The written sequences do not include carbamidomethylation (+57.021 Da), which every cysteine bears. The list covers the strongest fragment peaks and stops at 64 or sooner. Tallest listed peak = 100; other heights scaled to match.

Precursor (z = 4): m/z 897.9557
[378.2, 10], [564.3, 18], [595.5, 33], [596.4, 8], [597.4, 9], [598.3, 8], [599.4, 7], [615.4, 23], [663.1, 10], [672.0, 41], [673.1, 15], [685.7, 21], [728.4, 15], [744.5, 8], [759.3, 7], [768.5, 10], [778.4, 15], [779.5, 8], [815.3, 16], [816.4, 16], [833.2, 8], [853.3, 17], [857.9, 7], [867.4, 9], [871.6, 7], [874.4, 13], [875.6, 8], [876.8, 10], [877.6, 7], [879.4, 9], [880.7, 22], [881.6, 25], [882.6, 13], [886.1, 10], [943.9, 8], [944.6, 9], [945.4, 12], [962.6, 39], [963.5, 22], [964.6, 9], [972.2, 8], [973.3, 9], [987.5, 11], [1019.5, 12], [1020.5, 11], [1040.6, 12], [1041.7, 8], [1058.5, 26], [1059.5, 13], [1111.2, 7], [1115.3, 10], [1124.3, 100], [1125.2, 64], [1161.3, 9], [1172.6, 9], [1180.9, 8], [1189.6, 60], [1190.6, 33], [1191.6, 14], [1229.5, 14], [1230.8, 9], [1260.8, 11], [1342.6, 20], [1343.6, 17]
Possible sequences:
#1 ASQNTIEAFGPLLPEFLGGSADLAPSNLTLWSGSK	0.90
Mods: none | Formula: C162H250N40O52 | Calculated mass: 3587.8148 Da | Matched intensity: 55% | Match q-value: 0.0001 | Measured neutral mass: 3587.794 Da
Marked peaks: 378.2 = y4 | 564.3 = y5 +W | 778.4 = y7 +TL | 1189.6 = y11 | 595.5 = y11^2 | 1260.8 = y12 +A | 1124.3 = y22^2 | 1180.9 = y23^2 +L | 615.4 = b6 | 744.5 = b7 +E | 815.3 = b8 +A | 962.6 = b9 +F | 1019.5 = b10 +G | 1229.5 = b12 +PL | 1342.6 = b13 +L | 672.0 = b13^2 | 943.9 = b18^2 | 972.2 = b19^2 +G | 874.4 = y8-NH3 | 987.5 = y9-H2O | 597.4 = b6-H2O | 945.4 = b9-NH3 | 779.5 = y7+i | 875.6 = y8-NH3+i | 963.5 = b9+i | 1190.6 = y11+i | 1343.6 = b13+i

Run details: Proteins were subjected to digestion with trypsin. The instrument was LTQ Orbitrap Velos. Fragment masses are of low resolution, good to about 0.5 m/z.